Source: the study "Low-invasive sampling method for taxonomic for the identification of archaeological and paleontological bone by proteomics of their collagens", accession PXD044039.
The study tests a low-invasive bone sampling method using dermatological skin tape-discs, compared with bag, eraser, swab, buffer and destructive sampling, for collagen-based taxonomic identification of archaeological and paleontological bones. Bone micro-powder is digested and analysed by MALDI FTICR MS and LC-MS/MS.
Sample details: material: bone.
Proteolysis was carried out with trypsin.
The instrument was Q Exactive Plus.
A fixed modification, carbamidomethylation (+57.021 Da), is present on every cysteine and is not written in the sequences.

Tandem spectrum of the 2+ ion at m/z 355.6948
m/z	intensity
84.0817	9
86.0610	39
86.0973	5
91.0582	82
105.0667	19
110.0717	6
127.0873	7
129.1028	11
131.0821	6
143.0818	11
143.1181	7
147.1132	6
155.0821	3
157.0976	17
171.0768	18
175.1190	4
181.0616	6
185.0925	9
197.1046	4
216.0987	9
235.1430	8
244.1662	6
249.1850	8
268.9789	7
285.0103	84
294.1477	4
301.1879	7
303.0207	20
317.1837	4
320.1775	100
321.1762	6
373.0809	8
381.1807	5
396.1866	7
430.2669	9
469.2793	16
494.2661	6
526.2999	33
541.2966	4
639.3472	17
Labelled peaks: {"526.30": "y_6", "157.10": "a_2", "469.28": "y_5", "129.10": "y_1-H2O", "185.09": "b_2", "84.08": "K-NH3 immonium", "235.14": "y_5++", "301.19": "y_3", "244.17": "y_2", "147.11": "y_1"}
Rank 1: SPGPAGPK, 99%
PTMs: none
Error: -1.2 ppm
Matched intensity: 19%
Peptide ends: one end was not made by the enzyme